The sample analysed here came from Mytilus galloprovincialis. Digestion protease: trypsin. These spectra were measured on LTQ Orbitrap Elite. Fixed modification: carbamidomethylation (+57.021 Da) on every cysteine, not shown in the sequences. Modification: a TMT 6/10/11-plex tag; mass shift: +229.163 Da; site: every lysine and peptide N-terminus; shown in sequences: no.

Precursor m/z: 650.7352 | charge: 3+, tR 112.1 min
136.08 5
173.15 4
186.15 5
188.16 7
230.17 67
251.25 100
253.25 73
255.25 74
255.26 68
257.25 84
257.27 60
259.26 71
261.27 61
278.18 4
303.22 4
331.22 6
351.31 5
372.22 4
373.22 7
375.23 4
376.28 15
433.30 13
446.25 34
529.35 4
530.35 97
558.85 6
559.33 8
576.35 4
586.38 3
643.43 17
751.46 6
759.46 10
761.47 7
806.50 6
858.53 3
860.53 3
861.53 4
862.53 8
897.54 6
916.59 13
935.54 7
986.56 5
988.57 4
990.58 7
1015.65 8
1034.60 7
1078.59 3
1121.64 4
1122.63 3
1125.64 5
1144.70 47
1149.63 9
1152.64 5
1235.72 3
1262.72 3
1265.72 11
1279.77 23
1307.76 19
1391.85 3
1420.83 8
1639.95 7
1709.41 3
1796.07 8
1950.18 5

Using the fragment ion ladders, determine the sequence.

The precursor at m/z 650.7352 with charge 3+ has a neutral mass of 1949.184 Da.

The y-ion series, read from the C-terminus, with a start of 19.018 (water plus a proton):
y1 376.28: +357.26 = K(+229.16)
y2 433.30: +57.02 = G
y3 530.35: +97.05 = P
y4 643.43: +113.08 = L/I
y5 806.50: +163.07 = Y
y6 935.54: +129.04 = E
y7 1034.60: +99.06 = V
From the last y ion up to MH+: 915.59 = an unassigned stretch

Start at 1.007 (a proton) and follow the b series from the N-terminus:
b1 331.22: +330.21 = T with the terminal +229.16
b2 446.25: +115.03 = D
b3 559.33: +113.08 = L/I
b4 916.59: +357.26 = K(+229.16)
b5 1015.65: +99.06 = V
b6 1144.70: +129.05 = E
b7 1307.76: +163.06 = Y

The peptide TDIKVEYLPGK is the match, with a theoretical mass of 1949.181 Da. Telling L from I takes more than these masses.

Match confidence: firm
Interpreted peaks: y1 (376.28), y2 (433.30), y3 (530.35), y4 (643.43), y5 (806.50), y6 (935.54), y7 (1034.60), b1 (331.22), b2 (446.25), b3 (559.33), b4 (916.59), b5 (1015.65), b6 (1144.70), b7 (1307.76), a1 (303.22), a7 (1279.77), parent (1950.18), internal-DIK (586.38), immonium Y (136.08), intact tag (230.17)